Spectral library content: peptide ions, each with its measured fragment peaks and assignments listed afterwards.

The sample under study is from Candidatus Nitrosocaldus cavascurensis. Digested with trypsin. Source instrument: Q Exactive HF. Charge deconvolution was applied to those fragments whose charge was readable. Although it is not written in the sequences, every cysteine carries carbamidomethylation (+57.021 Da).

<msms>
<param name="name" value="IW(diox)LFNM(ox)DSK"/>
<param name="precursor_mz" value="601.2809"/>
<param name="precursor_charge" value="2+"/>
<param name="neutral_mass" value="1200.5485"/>
<mz_values>84.081 86.097 120.081 129.102 130.087 131.118 136.076 141.102 146.060 147.113 157.134 158.964 174.055 187.108 191.081 198.087 202.050 211.108 216.134 233.165 234.145 262.086 262.119 269.128 286.155 287.139 297.124 304.166 314.149 315.134 328.914 332.160 349.172 375.203 377.113 409.155 409.223 417.250 432.207 445.245 496.207 524.181 546.252 573.266 593.223 610.250 637.265 676.296 693.319 739.308 740.299 757.318 788.394 789.382 806.404 852.385 870.402 1007.446 1024.475 1071.447 1088.469</mz_values>
<intensity_values>3 100 5 4 1 30 2 6 8 3 2 9 27 11 2 1 3 3 1 2 11 2 1 3 2 4 2 8 1 2 3 38 5 2 2 1 1 1 3 8 7 3 9 1 3 18 2 1 20 1 1 29 1 1 31 2 36 5 9 5 9</intensity_values>
<annotation>"imm(K-NH3)" "imm(L/I)" "imm(F)" "y_1-H2O" "y_1-NH3" "" "" "" "" "y_1" "" "" "" "" "" "" "" "" "y_2-H2O" "" "y_2" "int. NM(ox)" "int. FN" "" "" "" "" "a_2" "b_2-H2O" "" "" "b_2" "y_3" "int. LFN" "int. NM(ox)D" "int. FNM(ox)" "" "a_3" "y_4-CH4SO" "b_3" "y_4" "int. FNM(ox)D" "y_5-CH4SO" "" "y_5-NH3" "y_5" "" "" "y_6-CH4SO" "y_6-H2O" "" "y_6" "" "b_6-CH4SO" "y_7-CH4SO" "y_7-H2O" "y_7" "" "y_8-CH4SO" "y_8-NH3" "y_8"</annotation>
</msms>
How sure: 90%

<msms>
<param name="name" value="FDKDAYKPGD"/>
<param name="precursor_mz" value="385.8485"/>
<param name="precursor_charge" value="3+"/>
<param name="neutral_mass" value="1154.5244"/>
<mz_values>84.081 86.097 88.040 103.055 107.050 115.087 120.081 127.051 129.102 134.045 136.076 143.082 143.118 147.044 155.082 159.077 171.113 175.119 184.108 197.129 209.092 226.119 228.134 235.108 244.129 257.143 288.119 290.145 292.165 315.682 341.147 350.134 359.156 375.235 377.714 378.206 402.198 403.230 416.214 430.193 478.230 490.261 501.314 506.223 513.277 514.262 531.289 547.284 549.266 577.262 579.277 598.367 630.357 642.319 644.336 650.313 701.396 765.341 772.429 893.436 903.419 990.447 1008.463 1257.633</mz_values>
<intensity_values>36 5 4 3 18 12 100 2 56 4 12 11 4 2 3 2 2 14 2 3 6 9 4 2 6 2 24 3 6 4 3 4 5 5 2 4 2 15 11 3 2 2 3 6 3 6 29 11 5 2 5 13 19 2 53 5 4 11 12 6 2 4 10 2</intensity_values>
<annotation>"imm(K-NH3)" "" "imm(D)" "" "" "" "imm(F)" "" "" "y_1" "imm(Y)" "" "" "" "" "" "" "" "" "" "" "" "" "a_2" "" "" "y_3" "y_5++" "" "" "" "int. DAY" "int. DKD" "" "" "" "" "" "y_4" "int. DKDA" "a_4" "" "" "b_4" "" "" "" "" "a_5" "b_5" "y_5" "" "" "" "" "y_6" "" "y_7" "" "y_8" "" "y_9-H2O" "y_9" ""</annotation>
</msms>
How sure: 99%

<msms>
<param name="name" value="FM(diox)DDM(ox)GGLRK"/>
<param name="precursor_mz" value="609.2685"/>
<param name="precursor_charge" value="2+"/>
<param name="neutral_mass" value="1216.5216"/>
<mz_values>84.081 91.058 112.087 120.081 129.102 147.113 149.045 158.964 167.056 175.119 184.132 203.118 206.114 207.122 210.381 221.085 225.043 239.095 281.051 283.111 285.009 298.119 299.061 305.121 310.185 311.106 344.976 355.070 373.080 415.037 418.995 426.133 454.215 470.220 525.233 530.341 535.731 537.683 541.160 557.232 565.180 576.705 586.762 587.256 600.258 613.380 677.374 728.406 749.378 792.402 843.431 878.427 907.429 1006.464 1014.507 1070.459 1088.511 1090.497 1092.371 1108.509 1135.513 1153.526 1186.385 1217.524</mz_values>
<intensity_values>5 7 5 42 5 3 4 26 11 5 3 6 3 5 5 8 5 32 2 13 11 3 22 3 3 20 3 100 10 10 7 5 3 11 4 11 8 3 6 4 5 8 9 5 5 5 5 7 3 3 12 3 13 14 3 6 10 9 7 25 8 44 4 31</intensity_values>
<annotation>"imm(K-NH3)" "" "imm(R-NH3)" "imm(F)" "y_1-H2O" "y_1" "" "" "" "" "" "" "" "" "" "" "" "" "" "a_2" "" "" "" "" "" "b_2" "" "" "" "" "" "b_3" "y_8++" "" "" "y_5" "y_9++" "" "b_4" "" "" "" "" "" "precursor-H2O++" "y_6-CH4SO" "y_6" "y_7-CH4SO" "" "y_7" "y_8-CH4SO" "" "y_8" "y_9-CH4SO" "" "y_9" "" "" "" "" "" "" "" "precursor"</annotation>
</msms>
How sure: 90%

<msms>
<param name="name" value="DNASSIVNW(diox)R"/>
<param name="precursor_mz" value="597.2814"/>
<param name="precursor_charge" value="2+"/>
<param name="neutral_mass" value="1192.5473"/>
<mz_values>84.081 86.097 87.056 88.040 91.058 120.081 129.102 136.076 147.113 158.964 175.119 183.113 185.056 187.144 195.039 201.123 202.082 210.510 212.067 213.051 229.118 230.077 246.181 249.160 265.118 272.120 284.087 287.005 293.113 299.061 301.059 301.114 343.124 353.108 357.064 371.119 374.174 393.187 422.129 439.157 458.261 473.246 484.203 507.232 559.308 586.331 588.292 606.299 659.385 673.363 688.349 719.382 760.395 788.403 801.433 803.434 806.414 831.432 875.437 893.445 901.507 946.472 964.491 1194.524</mz_values>
<intensity_values>9 63 6 20 8 10 33 63 16 8 56 10 15 7 6 37 14 6 14 14 15 100 16 16 10 7 9 8 10 7 7 38 8 7 36 8 11 6 7 6 21 16 6 19 14 16 9 38 11 24 28 19 31 11 16 11 35 14 15 41 11 11 34 7</intensity_values>
<annotation>"" "imm(L/I)" "imm(N)" "a_1" "" "" "" "" "" "" "y_1" "int. SI-H2O" "" "" "" "int. SI" "a_2" "" "b_2-H2O" "b_2-NH3" "" "b_2" "" "" "" "" "b_3-NH3" "" "" "" "" "b_3" "" "" "" "b_4-NH3" "" "y_2" "" "" "" "" "" "y_3" "" "" "y_4-H2O" "y_4" "" "" "" "y_5" "" "y_6-H2O" "" "" "y_6" "" "y_7-H2O" "y_7" "" "y_8-H2O" "y_8" ""</annotation>
</msms>
How sure: 90%